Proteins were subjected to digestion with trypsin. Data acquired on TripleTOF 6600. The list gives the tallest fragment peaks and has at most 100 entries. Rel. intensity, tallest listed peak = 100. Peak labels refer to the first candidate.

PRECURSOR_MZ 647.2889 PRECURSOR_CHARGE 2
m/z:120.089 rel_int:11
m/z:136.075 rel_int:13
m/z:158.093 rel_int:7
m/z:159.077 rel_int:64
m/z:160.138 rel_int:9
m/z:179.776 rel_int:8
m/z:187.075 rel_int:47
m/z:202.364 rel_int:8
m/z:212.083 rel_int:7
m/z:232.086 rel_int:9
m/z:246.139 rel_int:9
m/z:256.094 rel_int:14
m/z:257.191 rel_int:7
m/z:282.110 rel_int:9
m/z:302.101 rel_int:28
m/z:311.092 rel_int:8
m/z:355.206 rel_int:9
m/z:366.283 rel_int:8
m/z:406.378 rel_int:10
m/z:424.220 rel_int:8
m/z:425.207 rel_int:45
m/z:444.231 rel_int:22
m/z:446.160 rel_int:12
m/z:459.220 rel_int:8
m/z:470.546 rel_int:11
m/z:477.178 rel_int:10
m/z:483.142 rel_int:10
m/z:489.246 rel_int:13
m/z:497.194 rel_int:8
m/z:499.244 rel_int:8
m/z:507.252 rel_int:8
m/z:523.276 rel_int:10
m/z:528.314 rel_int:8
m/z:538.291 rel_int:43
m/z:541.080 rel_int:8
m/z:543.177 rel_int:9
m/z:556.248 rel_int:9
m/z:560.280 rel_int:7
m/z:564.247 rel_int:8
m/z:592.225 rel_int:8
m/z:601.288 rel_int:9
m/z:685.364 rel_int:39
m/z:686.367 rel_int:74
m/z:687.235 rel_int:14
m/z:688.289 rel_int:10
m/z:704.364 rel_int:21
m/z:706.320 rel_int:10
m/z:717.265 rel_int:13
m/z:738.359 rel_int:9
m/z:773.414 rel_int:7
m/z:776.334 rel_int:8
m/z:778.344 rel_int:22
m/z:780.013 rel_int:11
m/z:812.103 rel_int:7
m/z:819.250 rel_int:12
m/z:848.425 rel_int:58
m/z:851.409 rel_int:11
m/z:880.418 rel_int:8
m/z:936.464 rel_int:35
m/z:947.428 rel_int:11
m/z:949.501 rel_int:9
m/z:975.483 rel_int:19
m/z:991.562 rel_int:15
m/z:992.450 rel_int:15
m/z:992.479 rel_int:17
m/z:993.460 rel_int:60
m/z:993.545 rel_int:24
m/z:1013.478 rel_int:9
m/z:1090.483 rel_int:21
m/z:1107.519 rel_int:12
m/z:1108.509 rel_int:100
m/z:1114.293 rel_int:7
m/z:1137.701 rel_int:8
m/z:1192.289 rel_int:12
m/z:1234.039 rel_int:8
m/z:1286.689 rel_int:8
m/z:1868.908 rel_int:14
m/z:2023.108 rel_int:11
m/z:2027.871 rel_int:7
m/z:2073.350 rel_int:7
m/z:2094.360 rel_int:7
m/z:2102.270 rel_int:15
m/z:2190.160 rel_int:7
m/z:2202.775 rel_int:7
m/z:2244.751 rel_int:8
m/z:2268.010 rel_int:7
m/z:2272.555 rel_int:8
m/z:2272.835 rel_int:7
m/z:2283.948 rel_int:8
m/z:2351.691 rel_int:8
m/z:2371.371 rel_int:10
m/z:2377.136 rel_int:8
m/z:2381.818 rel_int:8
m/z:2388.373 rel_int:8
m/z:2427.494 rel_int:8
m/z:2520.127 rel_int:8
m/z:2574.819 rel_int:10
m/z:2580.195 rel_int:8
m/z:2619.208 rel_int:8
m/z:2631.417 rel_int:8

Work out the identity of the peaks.
immonium Y: 136.075
y1-NH3: 158.093
a2: 159.077
b2: 187.075
b3: 302.101
YFL internal: 424.220
y3: 425.207
b5: 446.160
y4: 538.291
y5: 685.364
y6: 848.425
y8: 992.479
y9-NH3: 1090.483
y9: 1107.519

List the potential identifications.
DADGSYFLYSR
Posterior probability: 0.99

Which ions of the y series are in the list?
y3, y4, y5, y6, y8 and y9.